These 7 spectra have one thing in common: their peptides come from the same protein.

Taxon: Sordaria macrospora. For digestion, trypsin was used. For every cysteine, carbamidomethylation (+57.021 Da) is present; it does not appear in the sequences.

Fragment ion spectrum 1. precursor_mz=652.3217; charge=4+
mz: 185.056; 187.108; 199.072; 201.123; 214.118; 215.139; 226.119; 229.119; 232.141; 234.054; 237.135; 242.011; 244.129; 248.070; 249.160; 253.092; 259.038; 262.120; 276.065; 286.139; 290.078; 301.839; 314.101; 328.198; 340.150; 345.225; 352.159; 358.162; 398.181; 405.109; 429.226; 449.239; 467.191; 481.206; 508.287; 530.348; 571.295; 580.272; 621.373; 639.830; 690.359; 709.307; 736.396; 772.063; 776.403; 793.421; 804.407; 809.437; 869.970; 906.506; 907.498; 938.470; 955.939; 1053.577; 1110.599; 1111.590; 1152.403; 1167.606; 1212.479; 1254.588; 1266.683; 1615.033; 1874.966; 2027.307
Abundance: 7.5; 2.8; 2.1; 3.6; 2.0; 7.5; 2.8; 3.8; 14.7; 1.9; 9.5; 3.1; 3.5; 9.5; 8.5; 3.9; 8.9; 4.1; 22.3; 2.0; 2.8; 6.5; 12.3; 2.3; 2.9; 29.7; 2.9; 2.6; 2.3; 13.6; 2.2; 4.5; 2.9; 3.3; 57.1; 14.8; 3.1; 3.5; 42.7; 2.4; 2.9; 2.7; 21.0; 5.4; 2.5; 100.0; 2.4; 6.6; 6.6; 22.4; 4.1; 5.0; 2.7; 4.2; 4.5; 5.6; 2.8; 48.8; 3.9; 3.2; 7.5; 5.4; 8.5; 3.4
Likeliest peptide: DCEIDVHDIDKVGGFIGDLYIGR (99%)
Identified fragments: 232.141 y2 | 345.225 y3 | 508.287 y4 | 621.373 y5 | 736.396 y6 | 793.421 y7 | 906.506 y8 | 1053.577 y9 | 1110.599 y10 | 1167.606 y11 | 1266.683 y12 | 1874.966 y17 | 276.065 b2 | 405.109 b3 | 1212.479 b10 | 328.198 y3-NH3 | 776.403 y7-NH3 | 248.070 a2 | 201.123 internal ID-CO | 214.118 internal VGG | 229.119 internal ID | 237.135 internal VH | 244.129 internal DK | 253.092 internal HD | 262.120 internal GGF | 286.139 internal IGD | 340.150 internal EID-H2O | 352.159 internal DVH | 358.162 internal EID | 467.191 internal DVHD | 481.206 internal HDID

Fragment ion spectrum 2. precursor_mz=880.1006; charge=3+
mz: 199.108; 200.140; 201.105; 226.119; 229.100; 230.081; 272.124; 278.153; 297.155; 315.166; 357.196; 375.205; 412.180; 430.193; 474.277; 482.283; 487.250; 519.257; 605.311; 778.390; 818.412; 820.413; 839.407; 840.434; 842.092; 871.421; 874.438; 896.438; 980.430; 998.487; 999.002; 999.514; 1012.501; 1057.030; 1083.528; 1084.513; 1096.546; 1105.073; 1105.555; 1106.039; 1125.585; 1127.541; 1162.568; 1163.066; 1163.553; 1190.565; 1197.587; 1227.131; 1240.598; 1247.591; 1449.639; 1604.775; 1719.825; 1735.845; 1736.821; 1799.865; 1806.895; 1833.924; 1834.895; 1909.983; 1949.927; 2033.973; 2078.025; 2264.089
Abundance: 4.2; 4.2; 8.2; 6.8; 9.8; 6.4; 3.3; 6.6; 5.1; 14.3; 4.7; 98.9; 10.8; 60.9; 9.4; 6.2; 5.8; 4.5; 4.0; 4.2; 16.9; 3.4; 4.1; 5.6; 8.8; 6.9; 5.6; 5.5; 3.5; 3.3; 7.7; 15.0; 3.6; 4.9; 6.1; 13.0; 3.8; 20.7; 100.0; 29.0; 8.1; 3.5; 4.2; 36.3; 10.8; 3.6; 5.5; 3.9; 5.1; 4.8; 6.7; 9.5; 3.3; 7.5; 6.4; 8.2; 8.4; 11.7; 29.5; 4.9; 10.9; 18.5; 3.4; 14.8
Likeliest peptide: DAKDPDSSLNREILSTGYAMVPMK (99%)
Identified fragments: 278.153 y2 | 375.205 y3 | 474.277 y4 | 605.311 y5 | 839.407 y7 | 896.438 y8 | 1084.513 y10 | 1197.587 y11 | 1909.983 y17 | 999.002 y18++ | 1162.568 y21++ | 315.166 b3 | 430.193 b4 | 1799.865 b17 | 2033.973 b19 | 2264.089 b21 | 357.196 y3-H2O | 1096.546 y20-NH3++ | 297.155 b3-H2O | 412.180 b4-H2O | 200.140 internal AK | 201.105 internal PM-CO | 229.100 internal PM

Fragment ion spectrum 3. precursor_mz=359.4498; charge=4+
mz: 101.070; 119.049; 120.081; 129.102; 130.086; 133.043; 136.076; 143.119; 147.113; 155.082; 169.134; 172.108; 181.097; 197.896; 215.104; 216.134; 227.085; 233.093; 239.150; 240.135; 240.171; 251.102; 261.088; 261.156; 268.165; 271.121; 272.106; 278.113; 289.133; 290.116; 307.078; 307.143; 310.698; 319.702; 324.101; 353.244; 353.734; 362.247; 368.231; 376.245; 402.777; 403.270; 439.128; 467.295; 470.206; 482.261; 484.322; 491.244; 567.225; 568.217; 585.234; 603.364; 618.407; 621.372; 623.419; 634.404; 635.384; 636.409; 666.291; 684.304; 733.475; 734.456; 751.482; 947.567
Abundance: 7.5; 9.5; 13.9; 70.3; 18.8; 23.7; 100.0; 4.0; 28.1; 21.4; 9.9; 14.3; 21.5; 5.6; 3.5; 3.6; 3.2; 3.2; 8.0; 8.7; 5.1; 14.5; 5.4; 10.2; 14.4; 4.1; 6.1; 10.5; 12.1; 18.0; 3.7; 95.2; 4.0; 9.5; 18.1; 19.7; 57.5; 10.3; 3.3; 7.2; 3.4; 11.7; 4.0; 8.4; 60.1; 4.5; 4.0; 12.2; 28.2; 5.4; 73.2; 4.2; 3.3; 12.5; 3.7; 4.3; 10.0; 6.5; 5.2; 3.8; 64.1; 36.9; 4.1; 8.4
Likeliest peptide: QKKVPGIVDYCK (99%)
Identified fragments: 147.113 y1 | 307.143 y2 | 470.206 y3 | 585.234 y4 | 684.304 y5 | 484.322 b4 | 319.702 b6++ | 751.482 b7 | 376.245 b7++ | 129.102 y1-H2O | 130.086 y1-NH3 | 289.133 y2-H2O | 290.116 y2-NH3 | 567.225 y4-H2O | 666.291 y5-H2O | 239.150 b2-H2O | 240.135 b2-NH3 | 120.081 b2-H2O++ | 368.231 b3-NH3 | 467.295 b4-NH3 | 621.372 b6-NH3 | 310.698 b6-H2O++ | 733.475 b7-H2O | 734.456 b7-NH3 | 947.567 b9-H2O | 101.070 a1 | 155.082 internal PG | 215.104 internal VD | 268.165 internal PGI | 324.101 internal YC | 439.128 internal DYC | 482.261 internal PGIVD | 133.043 C(cam) immonium | 136.076 Y immonium

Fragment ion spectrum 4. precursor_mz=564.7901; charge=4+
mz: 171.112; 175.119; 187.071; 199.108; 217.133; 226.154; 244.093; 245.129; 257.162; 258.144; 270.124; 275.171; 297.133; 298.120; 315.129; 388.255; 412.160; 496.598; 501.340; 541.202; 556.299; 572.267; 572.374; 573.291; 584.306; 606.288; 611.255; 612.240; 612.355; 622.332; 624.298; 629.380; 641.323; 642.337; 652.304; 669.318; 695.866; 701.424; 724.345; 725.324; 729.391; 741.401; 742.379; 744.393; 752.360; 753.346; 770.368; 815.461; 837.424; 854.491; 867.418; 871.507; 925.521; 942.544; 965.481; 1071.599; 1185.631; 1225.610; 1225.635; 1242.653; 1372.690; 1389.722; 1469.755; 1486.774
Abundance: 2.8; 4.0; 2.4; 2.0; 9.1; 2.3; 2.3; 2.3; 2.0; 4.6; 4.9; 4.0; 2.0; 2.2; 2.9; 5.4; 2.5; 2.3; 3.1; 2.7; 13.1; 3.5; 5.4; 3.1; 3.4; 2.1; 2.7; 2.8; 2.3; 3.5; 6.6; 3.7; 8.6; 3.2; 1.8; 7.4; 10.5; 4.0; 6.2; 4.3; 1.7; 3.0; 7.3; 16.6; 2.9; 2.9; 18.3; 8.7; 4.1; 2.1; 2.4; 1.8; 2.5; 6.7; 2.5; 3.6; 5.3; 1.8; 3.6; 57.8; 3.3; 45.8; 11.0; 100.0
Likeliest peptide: TPKEQGEPFGNEALELANRR (99%)
Identified fragments: 175.119 y1 | 629.380 y5 | 871.507 y7 | 942.544 y8 | 1071.599 y9 | 1185.631 y10 | 1242.653 y11 | 1389.722 y12 | 1486.774 y13 | 965.481 y17++ | 199.108 b2 | 584.306 b5 | 641.323 b6 | 770.368 b7 | 867.418 b8 | 612.355 y5-NH3 | 741.401 y6-NH3 | 854.491 y7-NH3 | 925.521 y8-NH3 | 1225.635 y11-NH3 | 1372.690 y12-NH3 | 1469.755 y13-NH3 | 624.298 b6-NH3 | 752.360 b7-H2O | 753.346 b7-NH3 | 171.112 a2 | 187.071 internal GE | 217.133 internal PF-CO | 226.154 internal PK | 244.093 internal NE | 245.129 internal PF | 258.144 internal KE | 315.129 internal EQG | 669.318 internal PKEQGE

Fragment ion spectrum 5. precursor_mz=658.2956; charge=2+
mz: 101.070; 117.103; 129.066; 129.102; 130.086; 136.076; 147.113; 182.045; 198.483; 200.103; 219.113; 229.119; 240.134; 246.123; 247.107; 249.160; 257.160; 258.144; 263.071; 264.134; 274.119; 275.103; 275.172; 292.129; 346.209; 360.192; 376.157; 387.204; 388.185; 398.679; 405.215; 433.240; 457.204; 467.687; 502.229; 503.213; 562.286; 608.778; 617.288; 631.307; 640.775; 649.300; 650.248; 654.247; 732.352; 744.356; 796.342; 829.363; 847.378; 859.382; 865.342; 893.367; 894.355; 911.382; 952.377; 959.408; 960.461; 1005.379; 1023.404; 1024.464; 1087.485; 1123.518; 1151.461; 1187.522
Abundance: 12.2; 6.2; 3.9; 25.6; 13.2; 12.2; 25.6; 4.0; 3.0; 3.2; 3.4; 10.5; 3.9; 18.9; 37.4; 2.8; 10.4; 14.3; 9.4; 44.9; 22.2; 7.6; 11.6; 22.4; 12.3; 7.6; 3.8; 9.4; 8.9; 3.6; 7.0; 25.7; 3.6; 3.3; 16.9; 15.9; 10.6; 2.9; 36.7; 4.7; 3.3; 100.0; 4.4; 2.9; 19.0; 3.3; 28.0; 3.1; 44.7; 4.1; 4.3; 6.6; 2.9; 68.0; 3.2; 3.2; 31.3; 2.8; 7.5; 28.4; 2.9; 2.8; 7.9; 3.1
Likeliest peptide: QYIDM(ox)SESAQK (99%)
Identified fragments: 147.113 y1 | 275.172 y2 | 346.209 y3 | 433.240 y4 | 562.286 y5 | 796.342 y7 | 398.679 y7++ | 911.382 y8 | 1024.464 y9 | 1187.522 y10 | 292.129 b2 | 405.215 b3 | 129.102 y1-H2O | 130.086 y1-NH3 | 257.160 y2-H2O | 258.144 y2-NH3 | 631.307 y6-H2O | 732.352 y7-CH4SO | 847.378 y8-CH4SO | 893.367 y8-H2O | 894.355 y8-NH3 | 960.461 y9-CH4SO | 274.119 b2-H2O | 275.103 b2-NH3 | 387.204 b3-H2O | 388.185 b3-NH3 | 502.229 b4-H2O | 503.213 b4-NH3 | 650.248 b5-NH3 | 865.342 b7-H2O | 952.377 b8-H2O | 1023.404 b9-H2O | 1151.461 b10-H2O | 101.070 a1 | 264.134 a2 | 200.103 internal AQ | 229.119 internal ID | 263.071 internal DM(ox) | 376.157 internal IDM(ox) | 136.076 Y immonium

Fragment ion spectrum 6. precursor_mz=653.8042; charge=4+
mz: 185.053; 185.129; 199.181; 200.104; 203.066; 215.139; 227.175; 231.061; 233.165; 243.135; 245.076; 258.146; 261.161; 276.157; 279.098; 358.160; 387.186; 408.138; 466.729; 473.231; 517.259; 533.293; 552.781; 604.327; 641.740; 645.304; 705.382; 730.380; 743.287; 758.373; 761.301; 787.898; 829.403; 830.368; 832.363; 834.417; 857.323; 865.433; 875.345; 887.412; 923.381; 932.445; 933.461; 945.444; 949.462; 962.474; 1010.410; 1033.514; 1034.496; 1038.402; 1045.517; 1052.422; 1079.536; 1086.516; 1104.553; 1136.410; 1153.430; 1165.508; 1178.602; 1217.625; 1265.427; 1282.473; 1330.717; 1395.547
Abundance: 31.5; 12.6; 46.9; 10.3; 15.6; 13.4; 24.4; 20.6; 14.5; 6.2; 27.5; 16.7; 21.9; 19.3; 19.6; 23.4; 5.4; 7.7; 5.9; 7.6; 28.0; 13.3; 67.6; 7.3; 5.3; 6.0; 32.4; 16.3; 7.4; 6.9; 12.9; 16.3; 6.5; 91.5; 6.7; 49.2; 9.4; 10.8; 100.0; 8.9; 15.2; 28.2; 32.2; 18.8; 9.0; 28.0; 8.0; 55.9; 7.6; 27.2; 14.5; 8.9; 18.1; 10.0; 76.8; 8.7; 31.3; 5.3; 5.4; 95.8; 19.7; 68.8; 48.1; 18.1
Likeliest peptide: DDTDRASNYDELLAAQETAKEEK (99%)
Identified fragments: 276.157 y2 | 533.293 y4 | 604.327 y5 | 705.382 y6 | 834.417 y7 | 962.474 y8 | 1033.514 y9 | 517.259 y9++ | 1104.553 y10 | 552.781 y10++ | 1217.625 y11 | 1330.717 y12 | 730.380 y13++ | 787.898 y14++ | 231.061 b2 | 761.301 b7 | 875.345 b8 | 1038.402 b9 | 1153.430 b10 | 1282.473 b11 | 641.740 b11++ | 1395.547 b12 | 258.146 y2-H2O | 387.186 y3-H2O | 945.444 y8-NH3 | 473.231 y8-NH3++ | 743.287 b7-H2O | 857.323 b8-H2O | 1136.410 b10-NH3 | 203.066 a2 | 1010.410 a9 | 185.129 internal LA | 199.181 internal LL-CO | 200.104 internal AQ | 227.175 internal LL | 245.076 internal DE | 279.098 internal YD | 358.160 internal DEL | 408.138 internal YDE

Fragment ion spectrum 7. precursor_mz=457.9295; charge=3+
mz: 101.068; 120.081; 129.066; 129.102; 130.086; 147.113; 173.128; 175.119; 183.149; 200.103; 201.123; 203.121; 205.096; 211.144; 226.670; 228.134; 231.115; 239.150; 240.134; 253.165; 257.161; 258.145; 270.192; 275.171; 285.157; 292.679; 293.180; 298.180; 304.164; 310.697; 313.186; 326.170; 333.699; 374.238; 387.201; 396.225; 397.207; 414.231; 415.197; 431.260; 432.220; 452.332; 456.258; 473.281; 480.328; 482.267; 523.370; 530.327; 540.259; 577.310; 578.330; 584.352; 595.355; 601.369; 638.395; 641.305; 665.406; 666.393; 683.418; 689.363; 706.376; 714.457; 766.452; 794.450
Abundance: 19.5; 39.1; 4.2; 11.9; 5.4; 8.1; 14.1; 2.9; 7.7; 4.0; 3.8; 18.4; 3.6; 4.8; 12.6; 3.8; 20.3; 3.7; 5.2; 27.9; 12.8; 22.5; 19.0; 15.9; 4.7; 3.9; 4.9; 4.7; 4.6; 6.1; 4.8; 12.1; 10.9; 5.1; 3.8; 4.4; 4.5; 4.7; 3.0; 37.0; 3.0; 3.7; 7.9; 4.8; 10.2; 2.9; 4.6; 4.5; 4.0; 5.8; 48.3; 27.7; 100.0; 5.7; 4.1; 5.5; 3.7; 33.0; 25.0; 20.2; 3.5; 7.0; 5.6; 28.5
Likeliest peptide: LRPLDAQFGVQK (99%)
Identified fragments: 147.113 y1 | 275.171 y2 | 374.238 y3 | 431.260 y4 | 578.330 y5 | 270.192 b2 | 480.328 b4 | 595.355 b5 | 298.180 b5++ | 666.393 b6 | 333.699 b6++ | 794.450 b7 | 129.102 y1-H2O | 130.086 y1-NH3 | 257.161 y2-H2O | 258.145 y2-NH3 | 414.231 y4-NH3 | 689.363 y6-NH3 | 253.165 b2-NH3 | 175.119 b3-H2O++ | 452.332 a4 | 638.395 a6 | 766.452 a7 | 183.149 internal PL-CO | 200.103 internal AQ | 205.096 internal FG | 211.144 internal PL | 228.134 internal VQ | 285.157 internal GVQ | 304.164 internal FGV | 326.170 internal PLD | 397.207 internal PLDA | 432.220 internal QFGV | 120.081 F immonium

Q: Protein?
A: Probable endonuclease LCL3 (SMACR_05033, A0A8S9A2R0).

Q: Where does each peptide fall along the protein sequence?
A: DDTDRASNYDELLAAQETAKEEK (425-447), QYIDMSESAQK (460-470), QKKVPGIVDYCK (481-492), TPKEQGEPFGNEALELANRR (523-542), DCEIDVHDIDKVGGFIGDLYIGR (547-569), LRPLDAQFGVQK (746-757), DAKDPDSSLNREILSTGYAMVPMK (818-841).

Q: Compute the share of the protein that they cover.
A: The coverage comes to 125 of 881 residues, or 14%.